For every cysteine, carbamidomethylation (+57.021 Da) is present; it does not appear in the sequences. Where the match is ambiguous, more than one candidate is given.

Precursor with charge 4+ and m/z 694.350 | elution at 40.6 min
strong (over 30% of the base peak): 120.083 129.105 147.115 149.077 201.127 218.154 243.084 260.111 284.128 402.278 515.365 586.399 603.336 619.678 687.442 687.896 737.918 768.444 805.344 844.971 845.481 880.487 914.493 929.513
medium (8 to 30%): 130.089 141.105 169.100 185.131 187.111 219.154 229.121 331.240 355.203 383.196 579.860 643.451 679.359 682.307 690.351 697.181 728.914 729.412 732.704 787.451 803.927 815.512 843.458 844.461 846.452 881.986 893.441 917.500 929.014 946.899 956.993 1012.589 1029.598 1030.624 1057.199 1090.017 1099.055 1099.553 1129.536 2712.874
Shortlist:
- [+42.0106]-LGNNCVFAPADVTSEKDVQTALALAK | very high, 99%
Modified residues: acetylation on the N-terminus
Theoretical neutral mass: 2773.3956 Da
Share of listed intensity explained: 57%
Bonds covered: 14 of 25
Protein: 3-hydroxyacyl-CoA dehydrogenase type-2 (HSD17B10, Q99714)
Neutral mass: 2773.371 Da
Peak annotations: y_1 at 147.12; y_2 at 218.15; y_3 at 331.24; y_4 at 402.28; y_5 at 515.37; y_6 at 586.40; y_7 at 687.44; y_8 at 815.51; y_10 at 1029.60; y_14++ at 737.92; y_15++ at 787.45; y_16++ at 844.97; y_17++ at 880.49; y_18++ at 929.01; y_18+++ at 619.68; y_1-H2O at 129.11; y_1-NH3 at 130.09; y_2-NH3 at 201.13; y_10-NH3 at 1012.59; y_14-H2O++ at 728.91; y_14-NH3++ at 729.41; b_6-H2O at 682.31; a_2 at 185.13; PAD internal at 284.13; PADV internal at 383.20; imm. F at 120.08; y_16++ 13C at 845.48; y_18++ 13C at 929.51

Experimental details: Sample species: Homo sapiens. Protease used: trypsin. For these spectra the fragmentation method was HCD.